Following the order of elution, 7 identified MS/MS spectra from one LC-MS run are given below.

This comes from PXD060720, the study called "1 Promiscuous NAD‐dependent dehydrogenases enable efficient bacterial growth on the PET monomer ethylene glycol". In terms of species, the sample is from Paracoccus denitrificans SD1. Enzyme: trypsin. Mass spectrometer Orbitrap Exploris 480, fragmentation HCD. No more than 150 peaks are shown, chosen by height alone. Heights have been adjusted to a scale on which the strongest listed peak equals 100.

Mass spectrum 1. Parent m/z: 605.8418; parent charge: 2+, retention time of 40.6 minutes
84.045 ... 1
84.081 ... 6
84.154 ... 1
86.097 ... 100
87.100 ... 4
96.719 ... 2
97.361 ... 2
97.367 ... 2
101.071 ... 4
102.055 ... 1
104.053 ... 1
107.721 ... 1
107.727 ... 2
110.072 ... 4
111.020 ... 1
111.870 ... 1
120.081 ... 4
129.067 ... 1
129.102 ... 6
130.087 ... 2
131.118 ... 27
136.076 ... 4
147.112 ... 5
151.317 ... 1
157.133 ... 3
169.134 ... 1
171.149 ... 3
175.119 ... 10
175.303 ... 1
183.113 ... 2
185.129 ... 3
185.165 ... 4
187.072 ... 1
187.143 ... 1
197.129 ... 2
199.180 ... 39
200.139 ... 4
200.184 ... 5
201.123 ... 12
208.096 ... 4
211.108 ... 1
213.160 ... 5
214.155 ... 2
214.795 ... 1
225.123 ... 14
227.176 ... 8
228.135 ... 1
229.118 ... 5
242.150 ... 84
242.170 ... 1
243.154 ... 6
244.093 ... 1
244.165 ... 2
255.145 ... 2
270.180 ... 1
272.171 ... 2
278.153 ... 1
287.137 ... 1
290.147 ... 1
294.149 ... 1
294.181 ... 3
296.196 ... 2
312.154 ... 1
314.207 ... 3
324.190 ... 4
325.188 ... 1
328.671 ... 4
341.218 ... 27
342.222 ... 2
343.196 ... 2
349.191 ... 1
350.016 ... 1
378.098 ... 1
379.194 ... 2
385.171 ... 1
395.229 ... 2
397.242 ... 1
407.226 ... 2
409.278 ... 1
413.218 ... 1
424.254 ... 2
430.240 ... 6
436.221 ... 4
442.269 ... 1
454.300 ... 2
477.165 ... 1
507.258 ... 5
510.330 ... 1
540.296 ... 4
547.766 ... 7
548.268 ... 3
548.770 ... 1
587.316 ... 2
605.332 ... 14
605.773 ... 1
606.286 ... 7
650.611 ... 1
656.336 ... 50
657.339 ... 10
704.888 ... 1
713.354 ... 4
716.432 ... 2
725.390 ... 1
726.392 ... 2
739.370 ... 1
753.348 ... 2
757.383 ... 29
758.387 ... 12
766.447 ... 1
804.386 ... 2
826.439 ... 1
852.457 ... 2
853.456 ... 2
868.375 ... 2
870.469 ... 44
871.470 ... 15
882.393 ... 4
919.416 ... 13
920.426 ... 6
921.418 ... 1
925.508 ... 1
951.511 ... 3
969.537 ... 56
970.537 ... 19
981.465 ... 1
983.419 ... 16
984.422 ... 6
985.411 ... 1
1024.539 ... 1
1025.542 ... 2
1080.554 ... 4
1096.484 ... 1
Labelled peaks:
* 175.12 = y1
* 272.17 = y2
* 430.24 = y4
* 656.34 = y6
* 328.67 = y6++
* 757.38 = y7
* 379.19 = y7++
* 870.47 = y8
* 969.54 = y9
* 242.15 = b2
* 341.22 = b3
* 454.30 = b4
* 255.15 = y2-NH3
* 413.22 = y4-NH3
* 739.37 = y7-H2O
* 852.46 = y8-H2O
* 540.30 = y10-H2O++
* 225.12 = b2-NH3
* 324.19 = b3-NH3
* 214.16 = a2
* 185.17 = internal VL-CO
* 187.07 = internal EG
* 200.14 = internal QV-CO
* 213.16 = internal VL
* 228.14 = internal QV
* 296.20 = internal VLT-H2O
* 314.21 = internal VLT
* 385.17 = internal TPEG
* 442.27 = internal QVLT
* 84.05 = imm E-H2O
* 86.10 = imm L/I
* 101.07 = imm Q
* 102.06 = imm E
* 87.10 = imm L/I 13C
* 243.15 = b2 13C
* 342.22 = b3 13C
* 657.34 = y6 13C
* 758.39 = y7 13C
* 853.46 = y8-H2O 13C
* 871.47 = y8 13C
* 970.54 = y9 13C
Proposed peptide: LQVLTPEGTPR - high, 99%

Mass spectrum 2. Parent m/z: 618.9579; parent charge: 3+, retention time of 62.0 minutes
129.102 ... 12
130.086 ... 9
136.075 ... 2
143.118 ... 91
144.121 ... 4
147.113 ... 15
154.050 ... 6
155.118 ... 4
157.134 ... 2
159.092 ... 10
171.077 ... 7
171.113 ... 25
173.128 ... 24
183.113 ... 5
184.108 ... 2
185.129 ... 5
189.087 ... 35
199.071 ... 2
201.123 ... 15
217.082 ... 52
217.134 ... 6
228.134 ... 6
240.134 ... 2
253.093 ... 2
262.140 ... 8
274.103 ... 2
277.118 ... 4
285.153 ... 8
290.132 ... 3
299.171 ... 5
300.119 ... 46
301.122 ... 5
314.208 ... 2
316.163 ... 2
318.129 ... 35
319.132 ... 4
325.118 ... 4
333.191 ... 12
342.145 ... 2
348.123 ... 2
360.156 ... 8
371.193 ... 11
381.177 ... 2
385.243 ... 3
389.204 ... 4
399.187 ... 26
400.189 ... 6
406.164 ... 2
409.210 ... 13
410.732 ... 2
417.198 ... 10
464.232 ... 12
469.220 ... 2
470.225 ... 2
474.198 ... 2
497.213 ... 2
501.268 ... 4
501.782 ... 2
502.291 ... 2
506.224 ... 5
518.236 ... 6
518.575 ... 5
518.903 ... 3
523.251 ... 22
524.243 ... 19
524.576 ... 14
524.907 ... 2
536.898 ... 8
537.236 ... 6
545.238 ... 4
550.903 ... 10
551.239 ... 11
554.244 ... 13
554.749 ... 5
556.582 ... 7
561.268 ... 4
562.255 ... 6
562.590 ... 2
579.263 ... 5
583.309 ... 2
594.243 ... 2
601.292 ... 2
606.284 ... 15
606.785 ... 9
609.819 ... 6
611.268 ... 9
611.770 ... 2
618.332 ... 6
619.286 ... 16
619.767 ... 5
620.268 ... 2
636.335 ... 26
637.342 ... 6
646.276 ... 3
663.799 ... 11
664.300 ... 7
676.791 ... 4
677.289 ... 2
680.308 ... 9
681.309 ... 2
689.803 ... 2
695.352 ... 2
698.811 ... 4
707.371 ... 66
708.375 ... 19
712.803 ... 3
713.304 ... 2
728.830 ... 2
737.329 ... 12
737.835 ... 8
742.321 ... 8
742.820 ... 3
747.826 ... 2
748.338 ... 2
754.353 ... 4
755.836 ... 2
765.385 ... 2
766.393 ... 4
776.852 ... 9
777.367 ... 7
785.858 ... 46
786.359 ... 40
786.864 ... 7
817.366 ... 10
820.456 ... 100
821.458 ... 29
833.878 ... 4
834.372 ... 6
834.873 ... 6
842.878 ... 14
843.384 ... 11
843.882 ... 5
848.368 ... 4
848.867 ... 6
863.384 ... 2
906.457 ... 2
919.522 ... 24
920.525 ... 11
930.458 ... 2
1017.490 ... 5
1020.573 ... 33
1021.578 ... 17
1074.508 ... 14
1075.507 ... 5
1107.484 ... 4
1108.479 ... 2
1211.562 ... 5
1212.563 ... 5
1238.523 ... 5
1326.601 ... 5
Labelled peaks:
* 147.11 = y1
* 333.19 = y2
* 464.23 = y3
* 579.26 = y4
* 290.13 = y4++
* 680.31 = y5
* 817.37 = y6
* 930.46 = y7
* 1017.49 = y8
* 1074.51 = y9
* 1211.56 = y10
* 606.28 = y10++
* 1326.60 = y11
* 663.80 = y11++
* 737.33 = y12++
* 785.86 = y13++
* 524.24 = y13+++
* 842.88 = y14++
* 562.26 = y14+++
* 171.11 = b2
* 285.15 = b3
* 129.10 = y1-H2O
* 130.09 = y1-NH3
* 316.16 = y2-NH3
* 776.85 = y13-H2O++
* 833.88 = y14-H2O++
* 834.37 = y14-NH3++
* 143.12 = a2
* 348.12 = internal TDM
* 360.16 = internal PFD
* 474.20 = internal NPFD
* 497.21 = internal PFDH
* 159.09 = imm W
* 144.12 = a2 13C
* 524.58 = y13+++ 13C
* 524.91 = y13+++ 13C2
* 562.59 = y14+++ 13C
* 606.79 = y10++ 13C
* 664.30 = y11++ 13C
* 681.31 = y5 13C
* 737.84 = y12++ 13C
* 786.36 = y13++ 13C
* 786.86 = y13++ 13C2
* 834.87 = y14-NH3++ 13C
* 843.38 = y14++ 13C
* 843.88 = y14++ 13C2
* 1075.51 = y9 13C
* 1212.56 = y10 13C
Proposed peptide: GINPFDHGSLHTDMWK - high, 99%

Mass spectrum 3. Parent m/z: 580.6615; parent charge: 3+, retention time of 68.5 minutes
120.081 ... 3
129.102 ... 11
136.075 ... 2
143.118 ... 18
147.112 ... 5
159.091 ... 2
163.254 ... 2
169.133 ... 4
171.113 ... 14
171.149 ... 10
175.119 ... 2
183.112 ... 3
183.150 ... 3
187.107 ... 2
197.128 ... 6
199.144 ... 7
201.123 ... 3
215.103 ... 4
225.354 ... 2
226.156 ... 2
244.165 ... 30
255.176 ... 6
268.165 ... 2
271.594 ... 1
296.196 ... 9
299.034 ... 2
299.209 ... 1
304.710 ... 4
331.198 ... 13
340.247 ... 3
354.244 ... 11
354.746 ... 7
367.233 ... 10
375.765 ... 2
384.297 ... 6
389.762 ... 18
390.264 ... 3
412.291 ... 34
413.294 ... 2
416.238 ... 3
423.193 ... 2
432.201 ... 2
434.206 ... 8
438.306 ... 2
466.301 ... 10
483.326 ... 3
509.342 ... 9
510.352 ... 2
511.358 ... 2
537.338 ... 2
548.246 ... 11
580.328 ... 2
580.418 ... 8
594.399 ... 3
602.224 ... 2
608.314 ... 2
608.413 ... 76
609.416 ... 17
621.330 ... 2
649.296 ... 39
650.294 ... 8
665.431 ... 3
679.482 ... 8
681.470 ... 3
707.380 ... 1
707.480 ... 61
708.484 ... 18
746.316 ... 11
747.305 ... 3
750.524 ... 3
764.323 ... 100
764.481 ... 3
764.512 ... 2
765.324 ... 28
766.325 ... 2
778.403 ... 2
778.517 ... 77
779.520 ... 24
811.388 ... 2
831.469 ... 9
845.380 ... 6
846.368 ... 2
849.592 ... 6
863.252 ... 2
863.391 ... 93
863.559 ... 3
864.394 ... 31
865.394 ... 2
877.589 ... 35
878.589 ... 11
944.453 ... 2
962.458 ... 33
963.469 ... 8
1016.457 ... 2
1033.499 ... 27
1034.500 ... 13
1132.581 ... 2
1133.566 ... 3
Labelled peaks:
* 147.11 = y1
* 244.17 = y2
* 331.20 = y3
* 434.21 = y4
* 548.25 = y5
* 649.30 = y6
* 764.32 = y7
* 863.39 = y8
* 432.20 = y8++
* 962.46 = y9
* 1033.50 = y10
* 299.21 = b3
* 412.29 = b4
* 509.34 = b5
* 255.18 = b5++
* 608.41 = b6
* 304.71 = b6++
* 707.48 = b7
* 354.24 = b7++
* 778.52 = b8
* 389.76 = b8++
* 877.59 = b9
* 129.10 = y1-H2O
* 226.16 = y2-H2O
* 746.32 = y7-H2O
* 845.38 = y8-H2O
* 846.37 = y8-NH3
* 423.19 = y8-H2O++
* 944.45 = y9-H2O
* 296.20 = b6-NH3++
* 537.34 = b11-H2O++
* 384.30 = a4
* 580.42 = a6
* 679.48 = a7
* 750.52 = a8
* 849.59 = a9
* 143.12 = internal LG-CO
* 169.13 = internal PV-CO
* 171.11 = internal LG
* 171.15 = internal VV-CO
* 187.11 = internal VD-CO
* 197.13 = internal PV
* 199.14 = internal VV
* 215.10 = internal VD
* 268.17 = internal GIP
* 367.23 = internal GIPV
* 466.30 = internal PVVAV
* 354.75 = b7++ 13C
* 390.26 = b8++ 13C
* 413.29 = b4 13C
* 609.42 = b6 13C
* 650.29 = y6 13C
* 708.48 = b7 13C
* 765.32 = y7 13C
* 766.33 = y7 13C2
* 779.52 = b8 13C
* 864.39 = y8 13C
* 865.39 = y8 13C2
* 878.59 = b9 13C
* 963.47 = y9 13C
* 1034.50 = y10 13C
Proposed peptide: KLGIPVVAVVDTNCSPK - fairly high, 90%

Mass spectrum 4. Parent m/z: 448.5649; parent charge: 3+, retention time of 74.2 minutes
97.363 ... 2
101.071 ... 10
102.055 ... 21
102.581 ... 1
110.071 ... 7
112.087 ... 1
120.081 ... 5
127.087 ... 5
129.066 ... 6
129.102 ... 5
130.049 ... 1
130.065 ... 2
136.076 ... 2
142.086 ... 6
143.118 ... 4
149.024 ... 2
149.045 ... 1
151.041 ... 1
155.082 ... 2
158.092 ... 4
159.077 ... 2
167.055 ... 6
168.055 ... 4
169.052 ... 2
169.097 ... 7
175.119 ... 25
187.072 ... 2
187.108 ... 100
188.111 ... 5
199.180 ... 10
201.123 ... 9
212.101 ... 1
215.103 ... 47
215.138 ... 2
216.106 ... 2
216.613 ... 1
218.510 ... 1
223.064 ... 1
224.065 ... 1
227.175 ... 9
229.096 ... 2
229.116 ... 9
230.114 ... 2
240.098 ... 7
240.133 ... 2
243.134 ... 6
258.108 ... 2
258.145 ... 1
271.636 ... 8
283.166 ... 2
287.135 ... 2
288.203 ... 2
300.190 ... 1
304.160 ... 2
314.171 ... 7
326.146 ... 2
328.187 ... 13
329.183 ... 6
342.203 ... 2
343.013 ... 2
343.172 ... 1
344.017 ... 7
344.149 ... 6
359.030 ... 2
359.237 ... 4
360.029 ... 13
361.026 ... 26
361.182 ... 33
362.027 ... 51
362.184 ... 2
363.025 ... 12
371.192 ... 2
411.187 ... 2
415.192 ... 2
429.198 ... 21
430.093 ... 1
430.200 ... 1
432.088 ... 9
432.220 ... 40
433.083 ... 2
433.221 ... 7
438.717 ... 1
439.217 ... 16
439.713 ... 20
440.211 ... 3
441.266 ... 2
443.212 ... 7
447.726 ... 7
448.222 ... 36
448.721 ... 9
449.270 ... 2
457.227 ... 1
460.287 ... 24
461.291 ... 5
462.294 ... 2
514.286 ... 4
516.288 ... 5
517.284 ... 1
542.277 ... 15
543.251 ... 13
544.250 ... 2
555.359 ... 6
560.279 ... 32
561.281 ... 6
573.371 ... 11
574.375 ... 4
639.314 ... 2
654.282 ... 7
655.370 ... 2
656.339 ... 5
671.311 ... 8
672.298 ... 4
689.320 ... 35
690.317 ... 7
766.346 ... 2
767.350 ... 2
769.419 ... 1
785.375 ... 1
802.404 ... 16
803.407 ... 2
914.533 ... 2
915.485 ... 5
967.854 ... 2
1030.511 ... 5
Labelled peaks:
* 175.12 = y1
* 304.16 = y2
* 361.18 = y3
* 432.22 = y4
* 216.61 = y4++
* 560.28 = y5
* 689.32 = y6
* 802.40 = y7
* 915.49 = y8
* 1030.51 = y9
* 215.10 = b2
* 314.17 = b3
* 429.20 = b4
* 542.28 = b5
* 655.37 = b6
* 158.09 = y1-NH3
* 287.14 = y2-NH3
* 343.17 = y3-H2O
* 415.19 = y4-NH3
* 543.25 = y5-NH3
* 271.64 = y5-H2O++
* 671.31 = y6-H2O
* 672.30 = y6-NH3
* 785.38 = y7-NH3
* 411.19 = b4-H2O
* 187.11 = a2
* 514.29 = a5
* 129.07 = internal AG
* 159.08 = internal GE-CO
* 187.07 = internal GE
* 199.18 = internal LL-CO
* 201.12 = internal DL-CO
* 215.14 = internal LE-CO
* 227.18 = internal LL
* 229.12 = internal DL
* 230.11 = internal EQ-CO
* 240.10 = internal EQ-H2O
* 243.13 = internal LE
* 258.11 = internal EQ
* 328.19 = internal VDL
* 342.20 = internal DLL
* 371.19 = internal LEQ
* 101.07 = imm Q
* 102.06 = imm E
* 112.09 = imm R-NH3
* 188.11 = a2 13C
* 216.11 = b2 13C
* 362.18 = y3 13C
* 430.20 = b4 13C
* 433.22 = y4 13C
* 544.25 = y5-NH3 13C
* 561.28 = y5 13C
* 690.32 = y6 13C
* 803.41 = y7 13C
Proposed peptide: DVVDLLEQAGER - high, 99%
Another precursor seems to contribute: VSAAVGGNLLTALR [z=3] - b3 258.15, y2 288.20, b4 329.18, y3 359.24, y4 460.29, y5 573.37, b8 656.34, b9 769.42

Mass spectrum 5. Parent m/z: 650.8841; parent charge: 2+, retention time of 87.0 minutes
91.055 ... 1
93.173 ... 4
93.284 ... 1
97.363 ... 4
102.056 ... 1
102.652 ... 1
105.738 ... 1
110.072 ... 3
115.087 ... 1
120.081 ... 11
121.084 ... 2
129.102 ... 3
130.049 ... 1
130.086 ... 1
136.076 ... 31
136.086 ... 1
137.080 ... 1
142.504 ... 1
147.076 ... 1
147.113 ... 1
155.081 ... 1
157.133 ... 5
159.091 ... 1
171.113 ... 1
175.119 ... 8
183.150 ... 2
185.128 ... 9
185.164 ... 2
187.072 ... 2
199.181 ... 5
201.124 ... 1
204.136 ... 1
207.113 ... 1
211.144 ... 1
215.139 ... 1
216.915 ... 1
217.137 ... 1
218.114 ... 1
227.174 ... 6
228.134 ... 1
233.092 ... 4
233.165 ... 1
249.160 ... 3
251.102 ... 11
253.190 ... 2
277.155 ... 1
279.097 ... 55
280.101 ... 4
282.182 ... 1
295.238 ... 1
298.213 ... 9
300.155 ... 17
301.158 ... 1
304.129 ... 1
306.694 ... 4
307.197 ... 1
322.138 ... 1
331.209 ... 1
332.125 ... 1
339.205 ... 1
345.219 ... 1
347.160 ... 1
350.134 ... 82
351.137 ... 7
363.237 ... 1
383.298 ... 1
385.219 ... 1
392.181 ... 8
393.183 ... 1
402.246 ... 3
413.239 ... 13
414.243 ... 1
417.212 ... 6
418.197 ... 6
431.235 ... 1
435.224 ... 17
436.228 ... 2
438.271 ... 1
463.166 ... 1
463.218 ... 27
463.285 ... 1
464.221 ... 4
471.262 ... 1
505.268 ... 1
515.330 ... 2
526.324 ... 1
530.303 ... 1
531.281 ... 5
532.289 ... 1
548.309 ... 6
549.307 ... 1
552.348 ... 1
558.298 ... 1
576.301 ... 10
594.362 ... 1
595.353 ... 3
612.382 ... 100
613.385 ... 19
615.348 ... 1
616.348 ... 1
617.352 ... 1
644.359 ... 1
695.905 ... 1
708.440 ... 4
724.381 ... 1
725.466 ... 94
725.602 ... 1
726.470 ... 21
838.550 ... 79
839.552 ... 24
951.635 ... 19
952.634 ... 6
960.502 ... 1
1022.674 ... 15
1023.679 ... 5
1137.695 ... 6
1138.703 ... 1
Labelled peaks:
* 175.12 = y1
* 331.21 = y3
* 402.25 = y4
* 515.33 = y5
* 612.38 = y6
* 306.69 = y6++
* 725.47 = y7
* 363.24 = y7++
* 838.55 = y8
* 951.64 = y9
* 1022.67 = y10
* 1137.70 = y11
* 279.10 = b2
* 350.13 = b3
* 463.22 = b4
* 576.30 = b5
* 385.22 = y4-NH3
* 595.35 = y6-NH3
* 708.44 = y7-NH3
* 332.13 = b3-H2O
* 251.10 = a2
* 322.14 = a3
* 435.22 = a4
* 548.31 = a5
* 157.13 = internal AL-CO
* 183.15 = internal LP-CO
* 185.13 = internal AL
* 187.07 = internal DA
* 199.18 = internal LI-CO
* 211.14 = internal LP
* 227.17 = internal LI
* 228.13 = internal AGV
* 282.18 = internal PIA
* 298.21 = internal ALI
* 300.16 = internal DAL
* 339.21 = internal PIAG
* 413.24 = internal DALI
* 438.27 = internal PIAGV
* 136.08 = imm Y
* 137.08 = imm Y 13C
* 280.10 = b2 13C
* 301.16 = internal DAL 13C
* 307.20 = y6++ 13C
* 351.14 = b3 13C
* 414.24 = internal DALI 13C
* 436.23 = a4 13C
* 464.22 = b4 13C
* 613.39 = y6 13C
* 726.47 = y7 13C
* 839.55 = y8 13C
* 952.63 = y9 13C
* 1023.68 = y10 13C
* 1138.70 = y11 13C
Proposed peptide: YDALILPIAGVR - high, 99%

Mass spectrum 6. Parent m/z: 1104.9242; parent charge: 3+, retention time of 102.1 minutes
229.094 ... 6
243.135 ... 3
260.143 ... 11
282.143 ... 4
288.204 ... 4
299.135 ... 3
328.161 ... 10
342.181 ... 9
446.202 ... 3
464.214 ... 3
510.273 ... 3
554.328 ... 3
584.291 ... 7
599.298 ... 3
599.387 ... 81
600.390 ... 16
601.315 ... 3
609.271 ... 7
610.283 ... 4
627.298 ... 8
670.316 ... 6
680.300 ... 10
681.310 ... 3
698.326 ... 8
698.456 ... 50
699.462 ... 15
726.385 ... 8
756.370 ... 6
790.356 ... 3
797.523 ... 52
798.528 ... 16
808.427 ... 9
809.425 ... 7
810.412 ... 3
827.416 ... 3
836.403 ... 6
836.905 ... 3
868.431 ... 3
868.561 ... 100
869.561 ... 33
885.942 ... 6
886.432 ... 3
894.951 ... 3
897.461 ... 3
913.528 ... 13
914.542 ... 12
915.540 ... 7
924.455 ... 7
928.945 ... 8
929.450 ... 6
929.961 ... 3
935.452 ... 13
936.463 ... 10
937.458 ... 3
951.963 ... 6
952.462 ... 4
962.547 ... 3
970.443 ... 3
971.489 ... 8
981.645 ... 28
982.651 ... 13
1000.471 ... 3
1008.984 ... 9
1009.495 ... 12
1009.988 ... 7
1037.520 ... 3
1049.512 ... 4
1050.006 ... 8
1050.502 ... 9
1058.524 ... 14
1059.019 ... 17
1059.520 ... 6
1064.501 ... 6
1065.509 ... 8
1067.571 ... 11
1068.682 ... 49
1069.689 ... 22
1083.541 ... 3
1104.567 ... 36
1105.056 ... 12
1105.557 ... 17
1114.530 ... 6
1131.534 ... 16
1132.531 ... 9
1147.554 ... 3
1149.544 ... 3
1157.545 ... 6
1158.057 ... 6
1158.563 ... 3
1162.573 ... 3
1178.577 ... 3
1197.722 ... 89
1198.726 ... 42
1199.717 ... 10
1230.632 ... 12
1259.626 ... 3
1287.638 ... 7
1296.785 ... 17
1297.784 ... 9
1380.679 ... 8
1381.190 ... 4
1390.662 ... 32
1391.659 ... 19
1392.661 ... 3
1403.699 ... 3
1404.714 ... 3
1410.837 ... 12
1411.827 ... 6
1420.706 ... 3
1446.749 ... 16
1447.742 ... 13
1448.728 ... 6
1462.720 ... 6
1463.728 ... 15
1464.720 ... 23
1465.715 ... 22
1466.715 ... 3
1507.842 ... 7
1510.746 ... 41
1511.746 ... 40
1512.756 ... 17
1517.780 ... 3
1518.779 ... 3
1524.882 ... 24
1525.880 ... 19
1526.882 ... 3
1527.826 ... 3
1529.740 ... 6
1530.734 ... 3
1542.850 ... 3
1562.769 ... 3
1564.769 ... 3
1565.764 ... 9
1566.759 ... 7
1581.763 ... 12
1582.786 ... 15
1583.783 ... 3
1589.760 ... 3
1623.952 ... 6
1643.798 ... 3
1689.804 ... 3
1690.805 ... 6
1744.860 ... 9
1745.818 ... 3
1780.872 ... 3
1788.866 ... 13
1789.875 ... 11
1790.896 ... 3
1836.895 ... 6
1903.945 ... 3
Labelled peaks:
* 288.20 = y2
* 599.39 = y5
* 698.46 = y6
* 797.52 = y7
* 868.56 = y8
* 981.65 = y9
* 1068.68 = y10
* 1197.72 = y11
* 1296.79 = y12
* 1410.84 = y13
* 1524.88 = y14
* 1623.95 = y15
* 913.53 = y17++
* 260.14 = b2
* 601.32 = b5
* 897.46 = b9
* 1067.57 = b11
* 1230.63 = b12
* 1287.64 = b13
* 1390.66 = b14
* 1689.80 = b17
* 1788.87 = b18
* 894.95 = b18++
* 951.96 = b19++
* 1008.98 = b20++
* 1058.52 = b21++
* 1507.84 = y14-NH3
* 584.29 = b5-NH3
* 808.43 = b8-H2O
* 836.40 = b17-H2O++
* 885.94 = b18-H2O++
* 886.43 = b18-NH3++
* 1000.47 = b20-NH3++
* 1049.51 = b21-H2O++
* 1050.01 = b21-NH3++
* 1114.53 = b22-NH3++
* 1157.55 = b23-H2O++
* 229.09 = internal NN
* 328.16 = internal VNN
* 342.18 = internal PPF
* 510.27 = internal PPFPA
* 600.39 = y5 13C
* 699.46 = y6 13C
* 798.53 = y7 13C
* 809.43 = b8-H2O 13C
* 836.91 = b17-H2O++ 13C
* 869.56 = y8 13C
* 952.46 = b19++ 13C
* 982.65 = y9 13C
* 1050.50 = b21-NH3++ 13C
* 1059.02 = b21++ 13C
* 1059.52 = b21++ 13C2
* 1069.69 = y10 13C
* 1198.73 = y11 13C
* 1297.78 = y12 13C
* 1391.66 = b14 13C
* 1392.66 = b14 13C2
* 1525.88 = y14 13C
* 1526.88 = y14 13C2
* 1690.81 = b17 13C
* 1789.88 = b18 13C
Proposed peptide: MKPPFPAGAGLYGCPTTVNNVESIAVVPTILR - fairly high, 90%

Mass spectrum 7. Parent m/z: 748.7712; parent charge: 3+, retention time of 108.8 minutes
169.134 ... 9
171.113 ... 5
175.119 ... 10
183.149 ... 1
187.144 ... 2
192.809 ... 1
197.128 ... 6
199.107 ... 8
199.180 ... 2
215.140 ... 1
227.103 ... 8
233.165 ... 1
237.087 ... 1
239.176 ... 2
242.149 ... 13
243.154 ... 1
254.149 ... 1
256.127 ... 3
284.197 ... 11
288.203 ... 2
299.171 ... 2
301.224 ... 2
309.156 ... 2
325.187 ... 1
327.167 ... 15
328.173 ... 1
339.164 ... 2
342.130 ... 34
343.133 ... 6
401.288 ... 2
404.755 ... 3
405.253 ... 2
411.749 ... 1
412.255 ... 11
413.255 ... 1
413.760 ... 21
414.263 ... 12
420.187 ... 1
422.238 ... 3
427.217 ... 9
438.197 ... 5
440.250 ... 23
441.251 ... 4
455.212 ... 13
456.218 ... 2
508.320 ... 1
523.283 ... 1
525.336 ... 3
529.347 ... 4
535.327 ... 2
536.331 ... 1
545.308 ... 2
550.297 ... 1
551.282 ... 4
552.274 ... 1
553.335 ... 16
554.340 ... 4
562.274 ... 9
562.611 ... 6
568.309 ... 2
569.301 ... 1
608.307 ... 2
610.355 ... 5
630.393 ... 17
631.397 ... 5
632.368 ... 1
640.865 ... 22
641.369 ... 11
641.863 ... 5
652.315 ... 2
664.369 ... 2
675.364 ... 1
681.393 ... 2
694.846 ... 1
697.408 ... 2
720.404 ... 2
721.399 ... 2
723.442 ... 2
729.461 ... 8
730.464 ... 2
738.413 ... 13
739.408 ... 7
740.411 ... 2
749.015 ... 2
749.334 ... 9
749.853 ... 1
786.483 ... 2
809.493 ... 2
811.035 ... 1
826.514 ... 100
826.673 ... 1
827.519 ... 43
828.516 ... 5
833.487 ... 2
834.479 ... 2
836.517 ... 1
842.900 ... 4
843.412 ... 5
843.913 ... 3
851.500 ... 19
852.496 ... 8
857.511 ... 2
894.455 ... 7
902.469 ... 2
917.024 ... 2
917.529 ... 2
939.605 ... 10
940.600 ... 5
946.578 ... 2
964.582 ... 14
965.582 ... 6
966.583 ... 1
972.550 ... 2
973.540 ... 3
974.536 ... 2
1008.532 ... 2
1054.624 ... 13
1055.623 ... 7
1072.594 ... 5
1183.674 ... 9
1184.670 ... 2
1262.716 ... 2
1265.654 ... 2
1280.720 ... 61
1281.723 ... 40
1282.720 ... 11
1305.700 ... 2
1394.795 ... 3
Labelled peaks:
* 175.12 = y1
* 288.20 = y2
* 401.29 = y3
* 529.35 = y4
* 630.39 = y5
* 729.46 = y6
* 826.51 = y7
* 413.76 = y7++
* 939.61 = y8
* 1054.62 = y9
* 1183.67 = y10
* 1280.72 = y11
* 640.87 = y11++
* 697.41 = y12++
* 917.02 = y17++
* 171.11 = b2
* 284.20 = b3
* 412.26 = b4
* 738.41 = b8
* 851.50 = b9
* 964.58 = b10
* 1305.70 = b13
* 809.49 = y7-NH3
* 404.76 = y7-H2O++
* 1262.72 = y11-H2O
* 972.55 = y18-NH3++
* 720.40 = b8-H2O
* 833.49 = b9-H2O
* 834.48 = b9-NH3
* 946.58 = b10-H2O
* 169.13 = internal PV-CO
* 197.13 = internal PV
* 199.11 = internal PE-CO
* 227.10 = internal PE
* 242.15 = internal IQ
* 256.13 = internal PGT
* 327.17 = internal PGTA
* 342.13 = internal PED
* 440.25 = internal PGTAI
* 455.21 = internal IPED
* 553.34 = internal PGTAII
* 243.15 = internal IQ 13C
* 328.17 = internal PGTA 13C
* 343.13 = internal PED 13C
* 405.25 = y7-H2O++ 13C
* 413.26 = b4 13C
* 414.26 = y7++ 13C
* 441.25 = internal PGTAI 13C
* 456.22 = internal IPED 13C
* 554.34 = internal PGTAII 13C
* 631.40 = y5 13C
* 641.37 = y11++ 13C
* 730.46 = y6 13C
* 827.52 = y7 13C
* 828.52 = y7 13C2
* 852.50 = b9 13C
* 917.53 = y17++ 13C
* 940.60 = y8 13C
* 965.58 = b10 13C
* 966.58 = b10 13C2
* 1055.62 = y9 13C
* 1184.67 = y10 13C
* 1281.72 = y11 13C
* 1282.72 = y11 13C2
Proposed peptide: GLIQPGTAIIPEDLPVTQLLR - high, 99%